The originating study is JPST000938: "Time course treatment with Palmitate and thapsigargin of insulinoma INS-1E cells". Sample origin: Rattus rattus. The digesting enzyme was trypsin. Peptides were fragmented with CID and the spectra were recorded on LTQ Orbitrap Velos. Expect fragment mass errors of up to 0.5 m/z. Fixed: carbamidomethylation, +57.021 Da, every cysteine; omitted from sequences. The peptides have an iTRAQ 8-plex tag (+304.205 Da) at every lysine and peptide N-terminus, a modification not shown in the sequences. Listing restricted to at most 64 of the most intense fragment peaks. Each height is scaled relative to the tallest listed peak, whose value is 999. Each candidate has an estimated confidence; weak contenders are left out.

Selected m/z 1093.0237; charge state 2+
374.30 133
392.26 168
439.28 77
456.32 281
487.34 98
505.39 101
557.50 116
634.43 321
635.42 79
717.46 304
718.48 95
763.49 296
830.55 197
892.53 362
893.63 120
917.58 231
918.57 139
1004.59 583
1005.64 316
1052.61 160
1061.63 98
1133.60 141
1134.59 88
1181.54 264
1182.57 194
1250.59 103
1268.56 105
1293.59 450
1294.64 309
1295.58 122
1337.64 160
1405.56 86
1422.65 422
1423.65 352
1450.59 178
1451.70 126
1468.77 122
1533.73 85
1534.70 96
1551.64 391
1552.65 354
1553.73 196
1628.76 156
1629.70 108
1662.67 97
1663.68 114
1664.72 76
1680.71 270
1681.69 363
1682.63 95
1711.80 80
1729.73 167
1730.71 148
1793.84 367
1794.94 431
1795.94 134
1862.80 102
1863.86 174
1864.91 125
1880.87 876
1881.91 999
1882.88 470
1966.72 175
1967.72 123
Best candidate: SLEEECESSLCTPALR
Confidence: high
Theoretical neutral mass: 2184.0345 Da
Matched intensity: 69%
Precursor neutral mass: 2184.033 Da
Order taken from the database: P13-R16
Interpreted peaks: 392.26 -> b1, 439.28 -> y4-NH3, 456.32 -> y4, 487.34 -> b2-H2O, 505.39 -> b2, 557.50 -> y5, 634.43 -> b3, 635.42 -> b3 M+1, 717.46 -> y6, 718.48 -> y6 M+1, 763.49 -> b4, 830.55 -> y7, 892.53 -> b5, 893.63 -> b5 M+1, 917.58 -> y8, 918.57 -> y8 M+1, 1004.59 -> y9, 1005.64 -> y9 M+1, 1052.61 -> b6, 1133.60 -> y10, 1134.59 -> y10 M+1, 1181.54 -> b7, 1182.57 -> b7 M+1, 1250.59 -> b8-H2O, 1268.56 -> b8, 1293.59 -> y11, 1294.64 -> y11 M+1, 1337.64 -> b9-H2O, 1405.56 -> y12-NH3, 1422.65 -> y12, 1423.65 -> y12 M+1, 1468.77 -> b10, 1533.73 -> y13-H2O, 1534.70 -> y13-NH3, 1551.64 -> y13, 1552.65 -> y13 M+1, 1628.76 -> b11, 1629.70 -> b11 M+1, 1662.67 -> y14-H2O, 1663.68 -> y14-NH3, 1664.72 -> y14-NH3 M+1, 1680.71 -> y14, 1711.80 -> b12-H2O, 1729.73 -> b12, 1730.71 -> b12 M+1, 1793.84 -> y15, 1794.94 -> y15 M+1